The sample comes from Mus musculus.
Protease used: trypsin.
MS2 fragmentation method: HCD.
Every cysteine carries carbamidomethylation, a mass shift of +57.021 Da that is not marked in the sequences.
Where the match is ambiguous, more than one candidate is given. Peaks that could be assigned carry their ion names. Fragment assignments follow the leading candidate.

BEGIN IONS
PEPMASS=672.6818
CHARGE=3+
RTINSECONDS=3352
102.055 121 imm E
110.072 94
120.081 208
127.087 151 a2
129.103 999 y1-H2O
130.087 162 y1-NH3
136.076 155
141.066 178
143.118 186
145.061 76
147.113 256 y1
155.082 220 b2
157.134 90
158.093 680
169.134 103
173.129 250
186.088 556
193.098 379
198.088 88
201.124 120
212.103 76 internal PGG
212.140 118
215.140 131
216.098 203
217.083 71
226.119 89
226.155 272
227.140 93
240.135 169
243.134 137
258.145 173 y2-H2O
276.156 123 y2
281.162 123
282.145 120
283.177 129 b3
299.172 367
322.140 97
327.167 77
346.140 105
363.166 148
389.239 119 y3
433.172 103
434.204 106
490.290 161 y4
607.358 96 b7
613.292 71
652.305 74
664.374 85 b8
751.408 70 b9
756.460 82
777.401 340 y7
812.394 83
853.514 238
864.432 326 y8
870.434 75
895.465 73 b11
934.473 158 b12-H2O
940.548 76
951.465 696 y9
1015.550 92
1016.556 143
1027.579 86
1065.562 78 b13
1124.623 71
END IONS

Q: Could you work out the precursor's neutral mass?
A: 2015.024 Da, the result of (m/z minus 1.00728) times 3.

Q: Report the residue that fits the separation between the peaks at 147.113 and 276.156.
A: The separation is 129.043, consistent with glutamate (E) at residue mass 129.043.

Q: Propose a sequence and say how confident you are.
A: GPKPGGLGSGSGISSGTETLEK (high, 99%)

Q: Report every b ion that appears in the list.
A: b2, b3, b7, b8, b9, b11 and b13.

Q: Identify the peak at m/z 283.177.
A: The ion observed at m/z 283.177 is b3. It represents the first 3 residues (GPK), charge 1+.

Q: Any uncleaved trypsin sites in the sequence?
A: Zero.

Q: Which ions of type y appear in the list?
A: y1, y2, y3, y4, y7, y8 and y9.